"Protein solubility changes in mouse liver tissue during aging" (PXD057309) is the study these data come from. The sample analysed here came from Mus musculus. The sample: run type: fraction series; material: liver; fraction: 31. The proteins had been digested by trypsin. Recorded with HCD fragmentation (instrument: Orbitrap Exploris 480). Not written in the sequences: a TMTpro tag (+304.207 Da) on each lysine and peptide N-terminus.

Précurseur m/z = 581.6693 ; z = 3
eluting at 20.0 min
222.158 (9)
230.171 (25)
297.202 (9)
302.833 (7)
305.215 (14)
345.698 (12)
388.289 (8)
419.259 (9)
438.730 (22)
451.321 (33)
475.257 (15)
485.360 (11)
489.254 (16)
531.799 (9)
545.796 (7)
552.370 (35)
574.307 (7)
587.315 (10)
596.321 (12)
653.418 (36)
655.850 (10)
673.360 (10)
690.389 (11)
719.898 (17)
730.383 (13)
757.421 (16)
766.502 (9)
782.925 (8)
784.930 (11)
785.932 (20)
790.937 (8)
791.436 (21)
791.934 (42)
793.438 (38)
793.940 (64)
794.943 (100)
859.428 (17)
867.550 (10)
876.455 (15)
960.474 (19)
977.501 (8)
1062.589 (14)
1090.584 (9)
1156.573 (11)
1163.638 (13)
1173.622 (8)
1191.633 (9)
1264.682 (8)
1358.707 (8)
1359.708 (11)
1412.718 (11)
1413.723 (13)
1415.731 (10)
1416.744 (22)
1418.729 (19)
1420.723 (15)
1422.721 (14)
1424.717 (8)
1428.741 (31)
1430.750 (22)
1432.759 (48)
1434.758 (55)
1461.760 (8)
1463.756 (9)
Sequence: NRDGETLTTK (prob. 0.99)
Modifications: only the fixed ones
Share of listed intensity explained: 32%
Backbone bonds with an ion: 7 of 9
Annotation: 305.22 cleaved tag, 345.70 b3^2, 419.26 b1, 438.73 b5^2, 451.32 y1, 489.25 b6^2, 545.80 b7^2, 552.37 y2, 587.32 b8-H2O^2, 596.32 b8^2, 653.42 y3, 673.36 b3-NH3, 690.39 b3, 730.38 b4-NH3, 766.50 y4, 859.43 b5-NH3, 867.55 y5, 876.46 b5, 960.47 b6-NH3, 977.50 b6, 1062.59 a7, 1090.58 b7, 1163.64 a8, 1173.62 b8-H2O, 1191.63 b8